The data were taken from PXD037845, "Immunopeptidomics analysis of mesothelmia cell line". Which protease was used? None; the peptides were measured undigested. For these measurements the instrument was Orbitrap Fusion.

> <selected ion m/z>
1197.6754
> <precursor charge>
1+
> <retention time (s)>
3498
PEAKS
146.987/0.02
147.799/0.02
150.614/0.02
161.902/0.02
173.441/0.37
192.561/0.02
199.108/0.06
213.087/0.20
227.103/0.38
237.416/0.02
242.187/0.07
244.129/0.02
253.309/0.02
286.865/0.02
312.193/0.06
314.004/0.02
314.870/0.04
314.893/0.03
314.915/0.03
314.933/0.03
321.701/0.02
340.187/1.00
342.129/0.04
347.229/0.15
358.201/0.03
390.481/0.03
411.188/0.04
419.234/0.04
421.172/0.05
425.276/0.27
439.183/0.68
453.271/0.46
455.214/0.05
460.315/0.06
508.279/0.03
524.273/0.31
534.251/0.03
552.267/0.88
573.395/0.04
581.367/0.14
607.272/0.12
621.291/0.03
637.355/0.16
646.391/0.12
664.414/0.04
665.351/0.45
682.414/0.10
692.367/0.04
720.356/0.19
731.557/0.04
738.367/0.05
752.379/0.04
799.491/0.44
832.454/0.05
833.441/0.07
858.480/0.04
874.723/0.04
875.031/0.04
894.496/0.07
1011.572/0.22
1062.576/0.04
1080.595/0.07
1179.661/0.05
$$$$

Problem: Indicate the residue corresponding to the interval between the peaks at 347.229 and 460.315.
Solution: The distance between the peaks is 113.086, which fits the residue mass of leucine or isoleucine (L/I), 113.084.

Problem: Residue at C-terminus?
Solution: V (valine).

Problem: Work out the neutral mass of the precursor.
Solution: 1196.668 Da, found by subtracting 1.00728 from the m/z and multiplying the difference by 1.

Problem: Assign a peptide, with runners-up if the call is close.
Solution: SVPDPELIKTV, probability 99%

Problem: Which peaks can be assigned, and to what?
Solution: 347.229 = y3, 460.315 = y4, 573.395 = y5, 799.491 = y7, 1011.572 = y9, 738.367 = b7, 1080.595 = b10, 607.272 = b6-H2O, 720.356 = b7-H2O, 833.441 = b8-H2O, 1062.576 = b10-H2O, 1179.661 = p-H2O

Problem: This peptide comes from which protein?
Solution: Prostaglandin G/H synthase 2 (PTGS2, P35354), residues 567 to 577.

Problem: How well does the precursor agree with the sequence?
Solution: Error in ppm: +2.4 (calculated m/z 1197.6725).

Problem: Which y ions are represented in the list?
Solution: y3, y4, y5, y7 and y9.